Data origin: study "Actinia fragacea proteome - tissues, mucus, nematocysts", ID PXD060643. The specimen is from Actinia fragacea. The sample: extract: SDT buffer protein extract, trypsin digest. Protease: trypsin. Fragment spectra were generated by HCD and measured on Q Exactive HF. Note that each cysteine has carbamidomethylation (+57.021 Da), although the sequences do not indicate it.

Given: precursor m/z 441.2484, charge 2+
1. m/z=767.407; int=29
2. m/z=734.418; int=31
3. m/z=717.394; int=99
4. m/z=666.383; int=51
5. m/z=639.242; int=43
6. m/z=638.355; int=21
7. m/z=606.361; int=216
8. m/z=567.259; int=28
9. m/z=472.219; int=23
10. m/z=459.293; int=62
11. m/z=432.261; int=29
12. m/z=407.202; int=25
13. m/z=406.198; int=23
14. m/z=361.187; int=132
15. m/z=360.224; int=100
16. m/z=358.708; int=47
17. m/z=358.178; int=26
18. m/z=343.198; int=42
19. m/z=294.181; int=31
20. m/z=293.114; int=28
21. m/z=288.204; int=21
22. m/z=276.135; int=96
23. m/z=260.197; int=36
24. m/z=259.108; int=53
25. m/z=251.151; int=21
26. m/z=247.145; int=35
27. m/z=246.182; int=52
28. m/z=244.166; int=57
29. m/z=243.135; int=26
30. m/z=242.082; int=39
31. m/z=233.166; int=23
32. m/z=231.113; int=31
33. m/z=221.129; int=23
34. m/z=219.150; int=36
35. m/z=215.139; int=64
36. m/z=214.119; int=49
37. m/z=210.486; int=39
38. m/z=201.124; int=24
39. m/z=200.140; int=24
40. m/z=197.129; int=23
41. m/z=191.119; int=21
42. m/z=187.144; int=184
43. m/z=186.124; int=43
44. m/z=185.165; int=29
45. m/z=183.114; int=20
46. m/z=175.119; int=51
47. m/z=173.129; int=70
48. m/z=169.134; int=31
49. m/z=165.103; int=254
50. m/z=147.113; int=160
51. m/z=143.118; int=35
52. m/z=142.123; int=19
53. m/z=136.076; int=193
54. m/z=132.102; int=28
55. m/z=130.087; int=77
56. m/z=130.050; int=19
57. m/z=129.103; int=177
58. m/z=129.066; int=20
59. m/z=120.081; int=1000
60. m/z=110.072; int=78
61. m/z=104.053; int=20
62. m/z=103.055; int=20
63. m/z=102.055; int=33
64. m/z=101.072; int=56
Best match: FQFVNVK - 0.99
Elemental formula: C43H64N10O10
Monoisotopic mass: 880.4807 Da
Precursor mass error: +1.8 ppm
Share of listed intensity explained: 56%
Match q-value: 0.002
Order taken from the database: none
Fragment ions: 101.072: Q immonium, 120.081: F immonium, 129.103: y1-H2O, 130.087: y1-NH3, 147.113: y1, 186.124: int(VN-CO), 214.119: int(VN), 219.150: int(FV-CO), 246.182: y2, 247.145: int(FV), 259.108: b2-NH3, 276.135: b2, 343.198: y3-NH3, 360.224: y3, 361.187: int(FVN), 459.293: y4, 606.361: y5, 717.394: y6-NH3, 734.418: y6